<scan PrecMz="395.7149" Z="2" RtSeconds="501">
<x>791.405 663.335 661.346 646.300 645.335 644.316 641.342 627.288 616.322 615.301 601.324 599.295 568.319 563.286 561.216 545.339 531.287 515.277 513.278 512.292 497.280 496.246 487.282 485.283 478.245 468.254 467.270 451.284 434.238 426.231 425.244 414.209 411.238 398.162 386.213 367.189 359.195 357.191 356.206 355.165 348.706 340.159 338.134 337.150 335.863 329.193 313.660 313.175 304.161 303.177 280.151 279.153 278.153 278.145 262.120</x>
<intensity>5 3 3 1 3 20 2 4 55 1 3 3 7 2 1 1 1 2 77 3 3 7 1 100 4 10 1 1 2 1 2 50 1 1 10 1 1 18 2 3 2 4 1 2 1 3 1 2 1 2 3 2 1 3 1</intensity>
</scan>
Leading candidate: RAEGVMK
How sure: fairly high, 95%
Modified residues: none
Calculated monoisotopic mass: 789.4167 Da
Precursor mass error: -1.8 ppm
Share of listed intensity explained: 79%
Bond coverage: 5 of 6
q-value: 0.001
Protein's organism: Caulobacter vibrioides
Precursor neutral mass: 789.415 Da
Peak assignments:
mz,ion
485.283,a5
513.278,b5
616.322,a6
414.209,b4
644.316,b6
357.191,b3
386.213,a4
496.246,b5-NH3
340.159,b3-NH3
627.288,b6-NH3
329.193,a3
434.238,y4
563.286,y5
278.153,y2
313.660,b6-H2O++

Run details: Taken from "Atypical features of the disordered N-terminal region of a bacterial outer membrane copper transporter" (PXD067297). This sample is of Caulobacter vibrioides NA1000 origin. Sample details: strain: NA1000; medium: PYE. Proteins were subjected to digestion with trypsin. Recorded on timsTOF Pro.